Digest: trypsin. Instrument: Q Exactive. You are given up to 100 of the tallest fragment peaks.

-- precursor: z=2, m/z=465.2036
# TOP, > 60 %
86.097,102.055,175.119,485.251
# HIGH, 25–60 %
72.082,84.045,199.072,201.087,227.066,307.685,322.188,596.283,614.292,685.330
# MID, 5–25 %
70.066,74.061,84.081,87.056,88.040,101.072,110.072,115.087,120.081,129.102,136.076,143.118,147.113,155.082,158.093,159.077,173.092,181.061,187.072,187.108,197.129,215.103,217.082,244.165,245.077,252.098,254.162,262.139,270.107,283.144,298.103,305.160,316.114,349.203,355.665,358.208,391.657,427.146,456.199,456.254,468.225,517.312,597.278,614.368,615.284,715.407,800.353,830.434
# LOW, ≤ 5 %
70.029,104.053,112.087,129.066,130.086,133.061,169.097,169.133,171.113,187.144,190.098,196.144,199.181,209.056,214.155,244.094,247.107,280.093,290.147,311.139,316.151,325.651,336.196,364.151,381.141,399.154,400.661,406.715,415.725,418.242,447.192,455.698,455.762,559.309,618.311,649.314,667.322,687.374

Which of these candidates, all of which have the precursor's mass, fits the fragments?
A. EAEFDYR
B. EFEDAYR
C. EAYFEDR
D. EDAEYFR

It's D: EDAEYFR.

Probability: 99%
Annotated peaks:
485.251 y3
102.055 a1
175.119 y1
322.188 y2
685.330 y5
614.292 y4
84.045 imm. E-18
201.087 internal AE
596.283 y4-18
227.066 b2-18
136.076 imm. Y
245.077 b2
217.082 a2
298.103 b3-18
173.092 internal AE-28
120.081 imm. F
800.353 y6
88.040 imm. D
159.077 internal DA-28
456.199 prec-18^2
305.160 y2-17
615.284 y4 isotope
316.114 b3
427.146 b4-18
597.278 y4-18 isotope
187.072 internal DA
158.093 y1-17
283.144 internal YF-28
468.225 y3-17
667.322 y5-18
112.087 imm. R-17
311.139 internal YF
364.151 internal AEY